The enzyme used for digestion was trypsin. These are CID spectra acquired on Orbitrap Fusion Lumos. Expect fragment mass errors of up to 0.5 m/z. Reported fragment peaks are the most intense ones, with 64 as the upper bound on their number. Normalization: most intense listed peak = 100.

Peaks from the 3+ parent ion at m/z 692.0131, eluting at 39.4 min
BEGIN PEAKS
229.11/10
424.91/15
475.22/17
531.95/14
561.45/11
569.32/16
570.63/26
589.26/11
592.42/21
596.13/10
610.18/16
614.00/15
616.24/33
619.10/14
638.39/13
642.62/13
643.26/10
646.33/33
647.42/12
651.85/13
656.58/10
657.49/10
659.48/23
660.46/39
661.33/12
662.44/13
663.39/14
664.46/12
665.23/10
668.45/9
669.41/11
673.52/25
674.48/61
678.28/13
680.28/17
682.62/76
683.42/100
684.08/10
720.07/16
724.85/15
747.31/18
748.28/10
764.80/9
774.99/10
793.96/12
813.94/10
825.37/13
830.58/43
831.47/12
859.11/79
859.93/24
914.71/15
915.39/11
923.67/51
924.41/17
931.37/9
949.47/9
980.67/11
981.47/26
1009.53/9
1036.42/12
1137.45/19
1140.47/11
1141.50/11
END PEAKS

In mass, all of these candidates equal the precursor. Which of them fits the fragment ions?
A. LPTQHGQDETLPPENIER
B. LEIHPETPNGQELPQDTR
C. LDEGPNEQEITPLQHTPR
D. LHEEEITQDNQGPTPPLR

Candidate C, LDEGPNEQEITPLQHTPR. Matched b and y fragment ions: 4 for A, 5 for B, 13 for C and 5 for D.

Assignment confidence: secure, 99%
Marked peaks:
mz,ion
229.11,b2
424.91,y7(2+)
531.95,y9(2+)
614.00,b11(2+)
616.24,y16(3+)
638.39,y5
660.46,y11(2+)
662.44,b12(2+)
724.85,y12(2+)
830.58,y14(2+)
859.11,y15(2+)
923.67,y16(2+)
949.47,y8
981.47,y17(2+)